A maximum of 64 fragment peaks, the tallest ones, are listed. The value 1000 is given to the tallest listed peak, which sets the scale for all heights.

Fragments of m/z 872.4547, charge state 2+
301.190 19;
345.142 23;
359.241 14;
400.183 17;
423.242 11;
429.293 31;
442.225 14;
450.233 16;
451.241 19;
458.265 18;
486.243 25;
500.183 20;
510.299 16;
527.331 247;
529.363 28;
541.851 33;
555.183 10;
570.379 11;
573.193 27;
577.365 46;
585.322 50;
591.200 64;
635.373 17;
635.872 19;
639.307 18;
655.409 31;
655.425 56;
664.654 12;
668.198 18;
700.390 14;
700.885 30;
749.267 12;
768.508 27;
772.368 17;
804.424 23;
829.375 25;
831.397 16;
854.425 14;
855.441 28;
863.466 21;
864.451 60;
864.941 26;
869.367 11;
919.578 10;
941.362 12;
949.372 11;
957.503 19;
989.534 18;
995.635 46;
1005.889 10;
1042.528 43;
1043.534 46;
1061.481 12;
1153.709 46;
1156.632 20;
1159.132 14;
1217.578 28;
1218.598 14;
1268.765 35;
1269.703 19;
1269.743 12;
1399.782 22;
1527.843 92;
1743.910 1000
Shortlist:
1) TDGAMDASNLLKPALAR (confidence 0.99)
Monoisotopic mass: 1742.8985 Da
Cleavages seen: 8 of 16
Protein match: Chaperone protein ClpB (clpB, Q57B27)
Location: 290-306
Taxon: Brucella abortus
Precursor neutral mass: 1742.895 Da
Residues the ladder does not order: T1-D2, G3-A4, M5-D6, A7-S8, N9-L10, P13-A14, L15-R17
Peak assignments:
359.241,y3
527.331,y5
655.425,y6
768.508,y7
995.635,y9
1153.709,y11
577.365,y11^2
1399.782,y13
700.390,y13^2
1527.843,y15
345.142,b4
591.200,b6
749.267,b8
1217.578,b12
510.299,y5-NH3
573.193,b6-H2O
863.466,parent-H2O^2
1743.910,parent

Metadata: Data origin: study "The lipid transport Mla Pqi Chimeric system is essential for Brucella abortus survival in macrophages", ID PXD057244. The biological source of the sample is Brucella abortus. Experimental condition: material: cell lysate; extract: Strep-tag affinity pull-down of MpcA (MagStrep XT beads). Proteins were proteolysed with trypsin. The instrument was timsTOF Pro.